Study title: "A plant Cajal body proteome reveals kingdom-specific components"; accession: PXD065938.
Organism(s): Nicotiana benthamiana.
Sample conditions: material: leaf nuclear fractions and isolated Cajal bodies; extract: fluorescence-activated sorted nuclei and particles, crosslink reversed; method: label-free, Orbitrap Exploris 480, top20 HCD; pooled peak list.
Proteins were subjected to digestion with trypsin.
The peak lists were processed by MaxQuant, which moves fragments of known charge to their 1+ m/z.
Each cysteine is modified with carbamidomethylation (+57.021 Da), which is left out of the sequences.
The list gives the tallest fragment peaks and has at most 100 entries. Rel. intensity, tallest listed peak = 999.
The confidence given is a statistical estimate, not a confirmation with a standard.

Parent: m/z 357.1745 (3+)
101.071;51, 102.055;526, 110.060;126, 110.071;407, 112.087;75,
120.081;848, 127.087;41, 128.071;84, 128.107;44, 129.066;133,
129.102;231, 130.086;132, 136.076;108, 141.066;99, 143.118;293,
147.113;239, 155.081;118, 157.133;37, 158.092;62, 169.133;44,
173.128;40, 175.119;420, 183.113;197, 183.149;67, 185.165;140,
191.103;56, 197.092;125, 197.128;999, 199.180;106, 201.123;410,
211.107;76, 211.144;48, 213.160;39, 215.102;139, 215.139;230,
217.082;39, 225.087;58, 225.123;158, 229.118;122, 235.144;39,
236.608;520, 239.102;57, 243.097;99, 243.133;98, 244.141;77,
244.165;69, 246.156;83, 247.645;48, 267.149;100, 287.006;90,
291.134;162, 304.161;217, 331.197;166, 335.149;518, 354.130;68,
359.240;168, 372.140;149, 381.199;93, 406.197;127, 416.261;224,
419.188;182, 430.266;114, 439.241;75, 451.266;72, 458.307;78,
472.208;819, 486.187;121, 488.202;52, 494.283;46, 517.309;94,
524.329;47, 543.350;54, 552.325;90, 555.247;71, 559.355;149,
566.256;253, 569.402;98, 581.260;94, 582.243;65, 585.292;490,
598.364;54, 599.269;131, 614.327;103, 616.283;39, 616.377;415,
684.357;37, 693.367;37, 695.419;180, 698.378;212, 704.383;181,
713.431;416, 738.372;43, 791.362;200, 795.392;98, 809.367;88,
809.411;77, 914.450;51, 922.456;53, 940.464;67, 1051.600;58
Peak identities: imm(E) = 102.055; imm(H) = 110.071; imm(R-NH3) = 112.087; a1 = 128.071; y1-NH3 = 158.092; y1 = 175.119; a2 = 215.102; b2-H2O = 225.087; y3^2+ = 236.608; b2 = 243.097; y2 = 335.149; b3-H2O = 354.130; b3 = 372.140; y3 = 472.208; y4 = 585.292; y5 = 698.378; y6-H2O = 809.411; y7 = 914.450
Likeliest peptide: [Delta:H(2)C(2)]-ESELIHCR (85%) / another sequence or form (15%)
Modifications: an acetaldehyde adduct on the N-terminus | Calculated monoisotopic mass: 1068.5022 Da | Precursor mass error: -0.5 ppm | Explained intensity: 30% | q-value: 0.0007